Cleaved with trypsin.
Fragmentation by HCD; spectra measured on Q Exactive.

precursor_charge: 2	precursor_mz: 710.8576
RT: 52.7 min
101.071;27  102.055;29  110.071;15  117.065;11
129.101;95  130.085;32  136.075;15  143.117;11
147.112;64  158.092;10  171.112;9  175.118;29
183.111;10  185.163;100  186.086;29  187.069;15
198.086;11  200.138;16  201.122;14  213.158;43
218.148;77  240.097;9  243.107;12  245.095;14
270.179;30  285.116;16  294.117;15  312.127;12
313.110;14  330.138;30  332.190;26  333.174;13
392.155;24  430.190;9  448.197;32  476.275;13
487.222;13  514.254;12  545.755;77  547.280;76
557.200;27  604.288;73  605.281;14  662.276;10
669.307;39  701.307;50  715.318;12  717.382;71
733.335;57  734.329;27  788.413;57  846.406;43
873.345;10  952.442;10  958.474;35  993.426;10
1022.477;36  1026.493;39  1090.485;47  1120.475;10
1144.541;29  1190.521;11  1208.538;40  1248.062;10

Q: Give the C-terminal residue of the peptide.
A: Lysine (K).

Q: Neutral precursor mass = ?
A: That works out to 1419.701 Da: (m/z − 1.00728) × 2.

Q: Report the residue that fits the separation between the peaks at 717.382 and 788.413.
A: Gap of 71.031 observed, consistent with residue mass 71.037 for alanine (A).

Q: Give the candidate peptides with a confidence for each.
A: VLGESM[+15.9949]AGISQNAK (confidence 0.99)

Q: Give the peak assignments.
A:
* 101.071 = immonium Q
* 102.055 = immonium E
* 129.101 = y1-H2O
* 130.085 = y1-NH3
* 147.112 = y1
* 185.163 = a2
* 200.138 = y2-H2O
* 201.122 = y2-NH3
* 213.158 = b2
* 218.148 = y2
* 270.179 = b3
* 332.190 = y3
* 547.280 = y5
* 717.382 = y7
* 788.413 = y8
* 1022.477 = y10
* 1208.538 = y12
Probably mixed in: QGGSPM[+15.9949]IEGVDDAK, charge 2, m/z 710.32; its peaks: b2 186.086, b3 243.107, b4 330.138, y3 333.174, y4 448.197, y6 604.288, y7 733.335